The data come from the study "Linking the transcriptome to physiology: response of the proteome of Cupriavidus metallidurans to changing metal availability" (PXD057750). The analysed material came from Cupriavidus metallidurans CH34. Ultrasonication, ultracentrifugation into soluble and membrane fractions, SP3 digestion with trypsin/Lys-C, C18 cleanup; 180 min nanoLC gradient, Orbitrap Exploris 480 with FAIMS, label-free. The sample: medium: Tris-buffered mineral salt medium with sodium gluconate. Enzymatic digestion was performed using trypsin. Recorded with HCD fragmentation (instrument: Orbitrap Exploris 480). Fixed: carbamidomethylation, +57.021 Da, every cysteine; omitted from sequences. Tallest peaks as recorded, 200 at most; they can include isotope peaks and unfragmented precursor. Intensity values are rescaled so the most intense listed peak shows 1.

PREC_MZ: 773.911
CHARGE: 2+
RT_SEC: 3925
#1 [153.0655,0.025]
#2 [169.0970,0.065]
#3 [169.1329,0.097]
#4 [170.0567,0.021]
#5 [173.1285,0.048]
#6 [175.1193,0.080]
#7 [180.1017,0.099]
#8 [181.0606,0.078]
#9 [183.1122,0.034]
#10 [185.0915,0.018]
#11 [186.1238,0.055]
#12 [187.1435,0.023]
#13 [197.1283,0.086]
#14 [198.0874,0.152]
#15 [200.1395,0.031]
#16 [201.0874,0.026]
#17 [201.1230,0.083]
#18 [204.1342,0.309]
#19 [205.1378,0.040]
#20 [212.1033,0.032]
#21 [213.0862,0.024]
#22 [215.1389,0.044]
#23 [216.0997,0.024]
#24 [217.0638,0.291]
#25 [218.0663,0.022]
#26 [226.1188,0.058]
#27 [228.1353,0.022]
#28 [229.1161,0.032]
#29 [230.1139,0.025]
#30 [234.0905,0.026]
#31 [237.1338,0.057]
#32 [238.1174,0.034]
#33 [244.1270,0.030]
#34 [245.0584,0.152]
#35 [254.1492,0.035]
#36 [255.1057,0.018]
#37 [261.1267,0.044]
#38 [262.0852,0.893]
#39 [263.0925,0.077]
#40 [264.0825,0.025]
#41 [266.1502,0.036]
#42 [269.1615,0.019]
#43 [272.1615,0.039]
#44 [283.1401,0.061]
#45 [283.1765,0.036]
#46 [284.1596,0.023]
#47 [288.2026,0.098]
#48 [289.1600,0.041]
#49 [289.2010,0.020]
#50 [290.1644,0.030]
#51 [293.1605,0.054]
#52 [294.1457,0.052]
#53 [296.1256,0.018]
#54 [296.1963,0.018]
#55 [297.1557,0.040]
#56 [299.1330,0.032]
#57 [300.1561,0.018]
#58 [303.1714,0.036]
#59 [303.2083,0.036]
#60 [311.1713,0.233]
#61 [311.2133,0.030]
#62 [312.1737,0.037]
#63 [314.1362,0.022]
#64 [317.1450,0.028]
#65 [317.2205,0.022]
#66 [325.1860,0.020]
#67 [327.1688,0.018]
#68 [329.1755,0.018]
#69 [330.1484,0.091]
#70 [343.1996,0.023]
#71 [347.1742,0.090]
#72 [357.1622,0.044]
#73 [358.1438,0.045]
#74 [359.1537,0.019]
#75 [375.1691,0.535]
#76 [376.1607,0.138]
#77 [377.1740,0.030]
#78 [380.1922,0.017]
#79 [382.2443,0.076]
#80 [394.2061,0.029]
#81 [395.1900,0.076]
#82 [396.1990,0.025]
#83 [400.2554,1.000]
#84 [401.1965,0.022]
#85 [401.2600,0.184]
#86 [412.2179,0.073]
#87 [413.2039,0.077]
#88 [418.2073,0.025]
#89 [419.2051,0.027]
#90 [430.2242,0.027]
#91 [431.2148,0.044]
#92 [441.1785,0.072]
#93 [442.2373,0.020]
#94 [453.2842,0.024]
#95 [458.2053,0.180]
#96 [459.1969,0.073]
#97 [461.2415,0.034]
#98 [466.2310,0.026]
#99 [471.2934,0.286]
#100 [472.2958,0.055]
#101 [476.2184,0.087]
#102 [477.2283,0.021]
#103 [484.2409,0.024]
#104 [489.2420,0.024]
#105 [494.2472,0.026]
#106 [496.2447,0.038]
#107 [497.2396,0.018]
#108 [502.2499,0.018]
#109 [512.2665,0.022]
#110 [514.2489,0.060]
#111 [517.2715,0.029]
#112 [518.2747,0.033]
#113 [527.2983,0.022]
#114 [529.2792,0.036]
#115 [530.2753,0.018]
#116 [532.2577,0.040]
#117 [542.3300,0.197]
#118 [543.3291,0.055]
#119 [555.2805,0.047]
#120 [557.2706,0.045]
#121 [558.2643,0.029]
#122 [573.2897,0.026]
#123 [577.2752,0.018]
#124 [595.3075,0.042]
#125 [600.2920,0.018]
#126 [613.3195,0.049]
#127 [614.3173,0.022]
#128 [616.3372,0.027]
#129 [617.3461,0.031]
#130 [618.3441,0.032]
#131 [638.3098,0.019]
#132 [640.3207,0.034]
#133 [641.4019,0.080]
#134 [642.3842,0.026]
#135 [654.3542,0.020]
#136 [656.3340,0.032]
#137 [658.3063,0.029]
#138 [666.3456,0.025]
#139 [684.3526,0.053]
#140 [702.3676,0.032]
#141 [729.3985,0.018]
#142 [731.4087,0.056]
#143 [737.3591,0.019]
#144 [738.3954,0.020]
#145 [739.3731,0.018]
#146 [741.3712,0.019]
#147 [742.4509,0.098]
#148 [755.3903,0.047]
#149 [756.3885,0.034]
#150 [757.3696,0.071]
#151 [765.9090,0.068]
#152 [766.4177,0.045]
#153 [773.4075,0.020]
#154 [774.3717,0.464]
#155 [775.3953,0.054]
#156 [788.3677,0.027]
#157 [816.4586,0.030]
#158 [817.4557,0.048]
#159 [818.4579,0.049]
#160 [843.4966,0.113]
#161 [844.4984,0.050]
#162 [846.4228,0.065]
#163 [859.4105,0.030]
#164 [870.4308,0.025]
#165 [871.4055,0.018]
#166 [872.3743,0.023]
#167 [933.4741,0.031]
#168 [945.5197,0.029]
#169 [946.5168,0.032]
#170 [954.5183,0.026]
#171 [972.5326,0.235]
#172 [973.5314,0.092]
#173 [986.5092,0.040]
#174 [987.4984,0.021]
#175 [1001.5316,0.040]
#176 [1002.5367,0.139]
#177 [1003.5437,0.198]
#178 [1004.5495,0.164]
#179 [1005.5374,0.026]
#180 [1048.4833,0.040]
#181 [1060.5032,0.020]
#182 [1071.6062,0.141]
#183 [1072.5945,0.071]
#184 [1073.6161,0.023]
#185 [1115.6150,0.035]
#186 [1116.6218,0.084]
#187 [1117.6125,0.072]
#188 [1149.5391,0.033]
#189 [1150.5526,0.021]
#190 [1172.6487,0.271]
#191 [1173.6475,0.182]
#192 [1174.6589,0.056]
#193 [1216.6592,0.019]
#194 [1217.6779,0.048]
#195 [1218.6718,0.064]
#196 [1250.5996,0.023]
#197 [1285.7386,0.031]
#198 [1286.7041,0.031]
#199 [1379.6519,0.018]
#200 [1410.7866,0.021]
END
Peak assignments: {"169.0970": "int. AP", "169.1329": "int. PV-CO", "173.1285": "int. TV-CO", "183.1122": "int. TV-H2O", "186.1238": "y2-H2O", "187.1435": "int. IT-CO", "197.1283": "int. PV", "198.0874": "b2-CH4SO", "200.1395": "int. NI-CO", "201.1230": "int. TV", "204.1342": "y2", "205.1378": "y2 13C", "215.1389": "int. IT", "228.1353": "int. NI", "234.0905": "a2", "245.0584": "b2-NH3", "254.1492": "int. PVG", "262.0852": "b2", "272.1615": "int. TVA", "303.2083": "y3", "311.1713": "b3-CH4SO", "312.1737": "b3-CH4SO 13C", "325.1860": "int. APVG", "343.1996": "int. TVAA", "347.1742": "a3", "357.1622": "b3-H2O", "358.1438": "b3-NH3", "375.1691": "b3", "382.2443": "y4-H2O", "400.2554": "y4", "401.2600": "y4 13C", "412.2179": "b4-CH4SO", "431.2148": "int. TVET", "458.2053": "b4-H2O", "459.1969": "b4-NH3", "471.2934": "y5", "472.2958": "y5 13C", "476.2184": "b4", "527.2983": "y11-H2O(2+)", "542.3300": "y6", "543.3291": "y6 13C", "557.2706": "b5-H2O", "558.2643": "b5-NH3", "641.4019": "y7", "742.4509": "y8", "843.4966": "y9", "844.4984": "y9 13C", "954.5183": "y10-H2O", "972.5326": "y10", "973.5314": "y10 13C", "1071.6062": "y11", "1172.6487": "y12", "1173.6475": "y12 13C", "1174.6589": "y12 13C2", "1285.7386": "y13"}
ID: M[Oxidation]NITVETTVAAPVGK
Assignment confidence: 0.99
Close rivals: none
Modifications: oxidation on M1
Chemical formula: C66H115N17O23S
Monoisotopic mass: 1545.8072 Da
Bond coverage: 12 of 14
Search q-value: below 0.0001
Precursor neutral mass: 1545.807 Da